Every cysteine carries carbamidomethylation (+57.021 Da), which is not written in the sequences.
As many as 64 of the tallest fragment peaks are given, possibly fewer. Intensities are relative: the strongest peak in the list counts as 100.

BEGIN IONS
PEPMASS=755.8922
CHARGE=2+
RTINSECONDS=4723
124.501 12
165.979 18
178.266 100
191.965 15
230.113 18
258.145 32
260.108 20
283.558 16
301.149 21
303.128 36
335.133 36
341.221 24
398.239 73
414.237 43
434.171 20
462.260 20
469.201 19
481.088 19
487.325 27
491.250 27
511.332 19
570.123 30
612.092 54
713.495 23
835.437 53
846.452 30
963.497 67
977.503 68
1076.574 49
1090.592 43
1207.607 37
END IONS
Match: VGTYLMELLSEQK
Conf.: 90%
Elemental formula: C67H111N15O22S
Calculated mass: 1509.7749 Da
Mass error: -3.3 ppm
Intensity explained: 19%
Cleavages seen: 5 of 12
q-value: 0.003
Protein match: Ethanolamine-phosphate phospho-lyase (Etnppl, Q8BWU8)
Position in protein: 339-351
Neutral mass: 1509.770 Da
Stretches of unproven order: V1-T3, E7-L9, S10-K13
Ion assignments: b3 = 258.145 | y4 = 491.250 | y7 = 846.452 | y8 = 977.503 | y9 = 1090.592

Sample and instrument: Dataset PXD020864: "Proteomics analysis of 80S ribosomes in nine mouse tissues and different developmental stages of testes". The sample derives from Mus musculus. Conditions of this sample: material: liver; time: adult; extract: 80S ribosome (monosome) proteins. The protease used was trypsin. MS/MS on Orbitrap Fusion Lumos, fragmentation by HCD.